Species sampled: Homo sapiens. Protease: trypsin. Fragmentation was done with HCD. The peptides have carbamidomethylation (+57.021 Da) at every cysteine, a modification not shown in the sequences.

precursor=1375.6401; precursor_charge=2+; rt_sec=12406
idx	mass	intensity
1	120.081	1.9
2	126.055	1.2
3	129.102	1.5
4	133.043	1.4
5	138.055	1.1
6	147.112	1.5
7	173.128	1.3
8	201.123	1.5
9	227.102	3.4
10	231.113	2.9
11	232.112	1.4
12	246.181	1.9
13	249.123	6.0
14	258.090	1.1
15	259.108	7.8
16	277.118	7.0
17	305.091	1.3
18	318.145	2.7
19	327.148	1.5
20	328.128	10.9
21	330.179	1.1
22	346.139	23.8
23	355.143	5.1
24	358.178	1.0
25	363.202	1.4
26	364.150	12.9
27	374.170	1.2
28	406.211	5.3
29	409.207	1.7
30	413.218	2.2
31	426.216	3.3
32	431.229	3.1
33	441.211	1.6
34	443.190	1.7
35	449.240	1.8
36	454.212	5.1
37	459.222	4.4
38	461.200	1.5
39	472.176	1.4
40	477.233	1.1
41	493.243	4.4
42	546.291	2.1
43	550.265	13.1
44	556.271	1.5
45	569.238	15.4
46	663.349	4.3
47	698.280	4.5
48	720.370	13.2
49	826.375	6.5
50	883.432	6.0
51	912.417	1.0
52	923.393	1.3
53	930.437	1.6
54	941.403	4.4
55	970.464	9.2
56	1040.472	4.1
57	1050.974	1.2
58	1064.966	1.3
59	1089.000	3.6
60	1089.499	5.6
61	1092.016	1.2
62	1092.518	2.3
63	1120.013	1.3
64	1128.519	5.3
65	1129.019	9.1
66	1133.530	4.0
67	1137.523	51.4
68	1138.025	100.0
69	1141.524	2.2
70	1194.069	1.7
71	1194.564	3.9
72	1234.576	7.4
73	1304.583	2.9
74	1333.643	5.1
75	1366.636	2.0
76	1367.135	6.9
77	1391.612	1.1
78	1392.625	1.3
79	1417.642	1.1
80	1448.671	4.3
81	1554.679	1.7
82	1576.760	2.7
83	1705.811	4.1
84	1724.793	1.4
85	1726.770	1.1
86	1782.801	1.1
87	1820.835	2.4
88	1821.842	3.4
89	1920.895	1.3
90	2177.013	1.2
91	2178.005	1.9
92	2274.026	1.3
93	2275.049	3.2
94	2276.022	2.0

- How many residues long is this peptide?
  It contains 24 residues.

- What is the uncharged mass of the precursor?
  Multiplying (m/z − 1.00728) by 2 gives a neutral mass of 2749.266 Da.

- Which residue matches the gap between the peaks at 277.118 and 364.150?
  Observed 87.032, residue mass 87.032, matched to serine (S).

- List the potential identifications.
  * EFSLPPCVDEKDVTYSYGLGSCVK 99%

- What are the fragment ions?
  120.081: immonium F, 129.102: y1-H2O, 133.043: immonium C(cam), 147.112: y1, 173.128: internal-SL-CO, 201.123: internal-SL, 246.181: y2, 249.123: a2, 258.090: internal-PC, 259.108: b2-H2O, 277.118: b2, 305.091: internal-GSC, 346.139: b3-H2O, 355.143: internal-PPC, 364.150: b3, 406.211: y3, 449.240: a4, 454.212: internal-PPCV, 459.222: b4-H2O, 477.233: b4, 493.243: y4, 550.265: y5, 556.271: b5-H2O, 569.238: internal-PPCVD, 663.349: y6, 698.280: internal-PPCVDE, 720.370: y7, 883.432: y8, 930.437: b8, 970.464: y9, 1040.472: y18++, 1089.000: y19++, 1089.499: y19++ M+1, 1128.519: y20-H2O++, 1129.019: y20-NH3++, 1133.530: y10, 1137.523: y20++, 1138.025: y20++ M+1, 1194.069: y21++, 1194.564: y21++ M+1, 1234.576: y11, 1333.643: y12, 1366.636: parent-H2O++, 1367.135: parent-NH3++, 1448.671: y13, 1576.760: y14, 1705.811: y15, 1820.835: y16, 1821.842: y16 M+1, 2274.026: y20

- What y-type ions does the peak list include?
  y1, y2, y3, y4, y5, y6, y7, y8, y9, y10, y11, y12, y13, y14, y15, y16, y18, y19, y20 and y21.

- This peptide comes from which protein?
  Outer dense fiber protein 1 (ODF1, Q14990), residues 174 to 197.

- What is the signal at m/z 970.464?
  The peak at m/z 970.464 belongs to y9, i.e. the last 9 residues (SYGLGSCVK), charge 1+.

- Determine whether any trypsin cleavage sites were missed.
  The enzyme failed to cut after K11, giving a count of 1.